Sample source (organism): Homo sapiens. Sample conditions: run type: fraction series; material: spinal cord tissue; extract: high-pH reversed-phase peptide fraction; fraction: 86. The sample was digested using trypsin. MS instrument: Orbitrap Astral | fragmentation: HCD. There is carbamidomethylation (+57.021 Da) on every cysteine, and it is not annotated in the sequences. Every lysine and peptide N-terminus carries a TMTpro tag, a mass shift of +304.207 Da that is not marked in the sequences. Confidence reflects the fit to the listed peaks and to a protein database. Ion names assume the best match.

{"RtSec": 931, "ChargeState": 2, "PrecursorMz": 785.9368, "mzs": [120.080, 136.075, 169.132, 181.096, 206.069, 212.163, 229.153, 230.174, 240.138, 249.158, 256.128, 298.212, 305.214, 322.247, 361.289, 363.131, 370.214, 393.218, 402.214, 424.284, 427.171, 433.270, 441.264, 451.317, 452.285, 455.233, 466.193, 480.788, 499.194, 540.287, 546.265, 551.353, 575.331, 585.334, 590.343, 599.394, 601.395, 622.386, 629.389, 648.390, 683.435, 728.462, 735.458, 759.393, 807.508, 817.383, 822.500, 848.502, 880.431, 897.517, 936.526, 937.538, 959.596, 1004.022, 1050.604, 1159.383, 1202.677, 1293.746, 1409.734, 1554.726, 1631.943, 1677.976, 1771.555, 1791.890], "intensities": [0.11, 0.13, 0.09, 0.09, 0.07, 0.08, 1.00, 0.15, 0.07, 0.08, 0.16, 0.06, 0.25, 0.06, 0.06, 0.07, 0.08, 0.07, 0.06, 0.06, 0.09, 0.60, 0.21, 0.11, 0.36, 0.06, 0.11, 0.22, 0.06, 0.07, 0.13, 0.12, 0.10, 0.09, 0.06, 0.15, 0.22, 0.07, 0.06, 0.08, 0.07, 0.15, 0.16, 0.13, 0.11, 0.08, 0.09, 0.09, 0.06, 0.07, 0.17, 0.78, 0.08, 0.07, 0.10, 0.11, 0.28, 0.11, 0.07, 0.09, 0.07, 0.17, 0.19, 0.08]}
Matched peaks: 229.153: y2 +PI, 452.285: b1 +F, 551.353: b2 +V, 622.386: b3 +A, 735.458: b4 +I, 822.500: b5 +S, 937.538: b6 +D, 1050.604: b7 +L, 424.284: a1, 120.080: Imm-F, 136.075: Imm-Y, 305.214: whole tag
Assignment: FVAISDLYEPI, 99%
Modified residues: only the fixed ones; Monoisotopic mass: 1569.8615 Da; Precursor mass error: -1.6 ppm; Intensity explained: 36%; Observed mass: 1569.859 Da; Peptide ends: one end was not made by the enzyme; Order not shown by the fragments: Y8-E9, P10-I11